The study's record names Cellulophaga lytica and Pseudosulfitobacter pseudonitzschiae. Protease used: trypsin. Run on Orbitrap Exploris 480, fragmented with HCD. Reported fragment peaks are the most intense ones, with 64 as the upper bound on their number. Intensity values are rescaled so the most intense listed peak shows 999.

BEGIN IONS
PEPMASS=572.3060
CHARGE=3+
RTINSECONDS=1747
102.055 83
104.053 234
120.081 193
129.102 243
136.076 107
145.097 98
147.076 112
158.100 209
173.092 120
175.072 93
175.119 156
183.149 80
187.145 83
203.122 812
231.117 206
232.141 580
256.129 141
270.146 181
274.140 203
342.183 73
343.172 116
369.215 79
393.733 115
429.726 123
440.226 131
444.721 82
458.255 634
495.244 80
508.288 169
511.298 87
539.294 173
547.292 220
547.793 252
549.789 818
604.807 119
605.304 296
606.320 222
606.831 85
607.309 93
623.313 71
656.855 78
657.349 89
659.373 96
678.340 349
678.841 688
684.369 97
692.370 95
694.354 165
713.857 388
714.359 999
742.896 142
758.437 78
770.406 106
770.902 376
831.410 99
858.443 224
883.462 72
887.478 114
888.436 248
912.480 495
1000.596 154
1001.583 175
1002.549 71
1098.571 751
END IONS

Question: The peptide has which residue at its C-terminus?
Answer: Residue: arginine (R).

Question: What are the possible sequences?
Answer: {"MVTATLPLGHADGIYR": "99%"}

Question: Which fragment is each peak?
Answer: 175.119 y_1 | 508.288 y_4 | 623.313 y_5 | 694.354 y_6 | 831.410 y_7 | 888.436 y_8 | 444.721 y_8++ | 1098.571 y_10 | 549.789 y_10++ | 656.855 y_12++ | 692.370 y_13++ | 742.896 y_14++ | 231.117 b_2 | 770.902 b_15++ | 605.304 y_5-H2O | 203.122 a_2 | 256.129 internal-TAT-H2O | 274.140 internal-TAT | 104.053 M immonium | 136.076 Y immonium